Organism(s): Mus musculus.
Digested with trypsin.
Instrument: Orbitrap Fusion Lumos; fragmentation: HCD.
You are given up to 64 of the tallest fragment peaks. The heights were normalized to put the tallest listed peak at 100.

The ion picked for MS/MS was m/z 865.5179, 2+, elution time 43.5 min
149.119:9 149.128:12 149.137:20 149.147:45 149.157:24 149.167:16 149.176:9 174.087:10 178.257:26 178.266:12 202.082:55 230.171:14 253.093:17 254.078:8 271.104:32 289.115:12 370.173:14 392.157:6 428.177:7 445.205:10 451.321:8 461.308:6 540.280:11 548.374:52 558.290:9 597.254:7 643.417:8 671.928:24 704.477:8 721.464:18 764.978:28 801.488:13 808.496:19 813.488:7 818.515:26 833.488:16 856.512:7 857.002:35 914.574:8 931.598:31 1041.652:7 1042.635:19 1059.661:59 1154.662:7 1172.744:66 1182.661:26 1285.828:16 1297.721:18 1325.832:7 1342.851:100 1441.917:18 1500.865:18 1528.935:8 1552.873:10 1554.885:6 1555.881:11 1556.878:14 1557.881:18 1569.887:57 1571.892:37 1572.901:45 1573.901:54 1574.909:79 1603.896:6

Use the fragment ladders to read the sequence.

Precursor m/z = 865.5179, charge = 2+, neutral mass = 1729.021 Da.

With water plus a proton (19.018) as the starting point, the y ladder from the C-terminus reads:
y1 451.321: +432.303 = K(+304.21)
y2 548.374: +97.053 = P
y3 704.477: +156.103 = R
y4 818.515: +114.038 = N
y5 931.598: +113.083 = L/I
y6 1059.661: +128.063 = Q
y7 1172.744: +113.083 = L/I
y8 1285.828: +113.084 = L/I
y9 1342.851: +57.023 = G
y10 1441.917: +99.066 = V
Between the last y ion and the whole peptide (MH+): 288.11 = a stretch of undetermined residues

b ions, from the N-terminus, starting at a proton (1.007):
b2 202.082: +201.075 = a gap, perhaps N + S
b3 289.115: +87.033 = S
b(n) 445.205: +156.090 = a gap, perhaps R, or G + V
b(n) 558.290: +113.085 = L/I
b(n) 1182.661: +624.371 = a stretch of undetermined residues
Last b ion to whole peptide (MH+, less water): 529.36 = a gap, perhaps K(+304.21) + P

Partial sequence: <201.075>SVGLLQLNRPK(+304.21). L = Leu or Ile.

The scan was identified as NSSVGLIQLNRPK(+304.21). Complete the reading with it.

201.075: NS, 201.075 by calculation
Peptide mass: 1729.017 Da (calculated).

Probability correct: 0.99
Fragment matches: 174.087 = a2+ | 202.082 = b2+ | 271.104 = b3-H2O+ | 289.115 = b3+ | 370.173 = b4-H2O+ | 428.177 = b5-NH3+ | 445.205 = b5+ | 451.321 = y1+ | 540.280 = b6-H2O+ | 548.374 = y2+ | 558.290 = b6+ | 643.417 = y8++ | 671.928 = y9++ | 704.477 = y3+ | 721.464 = y10++ | 764.978 = y11++ | 801.488 = y4-NH3+ | 808.496 = y12++ | 818.515 = y4+ | 856.512 = precursor-H2O++ | 857.002 = precursor-NH3++ | 914.574 = y5-NH3+ | 931.598 = y5+ | 1042.635 = y6-NH3+ | 1059.661 = y6+ | 1154.662 = a11+ | 1172.744 = y7+ | 1182.661 = b11+ | 1285.828 = y8+ | 1325.832 = y9-NH3+ | 1342.851 = y9+ | 1441.917 = y10+